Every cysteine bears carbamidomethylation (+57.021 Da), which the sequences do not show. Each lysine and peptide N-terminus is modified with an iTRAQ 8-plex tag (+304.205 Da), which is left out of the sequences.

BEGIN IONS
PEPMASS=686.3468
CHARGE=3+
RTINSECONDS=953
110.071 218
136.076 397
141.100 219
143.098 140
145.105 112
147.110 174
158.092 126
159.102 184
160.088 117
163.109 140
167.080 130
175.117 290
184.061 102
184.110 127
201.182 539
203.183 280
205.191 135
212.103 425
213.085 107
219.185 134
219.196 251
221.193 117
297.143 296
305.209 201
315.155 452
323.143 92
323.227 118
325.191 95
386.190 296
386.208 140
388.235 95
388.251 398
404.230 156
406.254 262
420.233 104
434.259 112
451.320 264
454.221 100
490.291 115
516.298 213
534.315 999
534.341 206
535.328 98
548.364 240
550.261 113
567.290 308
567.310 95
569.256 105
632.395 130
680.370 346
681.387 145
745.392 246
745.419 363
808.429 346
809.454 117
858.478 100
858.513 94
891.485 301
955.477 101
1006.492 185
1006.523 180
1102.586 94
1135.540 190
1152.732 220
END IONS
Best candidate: TQPNIEDM(ox)GALYSAAR
Confidence: 99%
Next best: none found
Modified residues: oxidation on M8
Chemical formula: C80[13C]7H141N24[15N]O30S
Bonds covered: 11 of 15
Observed mass: 2056.019 Da
Fragment ions: b2 (534.315), Imm-Y (136.076), b4 (745.419), y6 (680.370), y8 (808.429), y5 (567.290), y1 (175.117), b1 (406.254), y11-CH4SO (1135.540), y3++ (159.102), y4 (404.230), y4-H2O (386.208), y1-NH3 (158.092), y5-NH3 (550.261), internal PNIED (569.256), y9 (955.477), internal PNI (325.191), b5 (858.513), b7 (1102.586)

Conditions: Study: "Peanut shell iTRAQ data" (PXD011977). Species: Arachis hypogaea. The sample: run type: fraction series; material: shell; extract: high-pH reversed-phase peptide fraction; itraq channels: mixed treatment conditions. The protein sample was treated with trypsin for digestion. Instrument = TripleTOF 5600.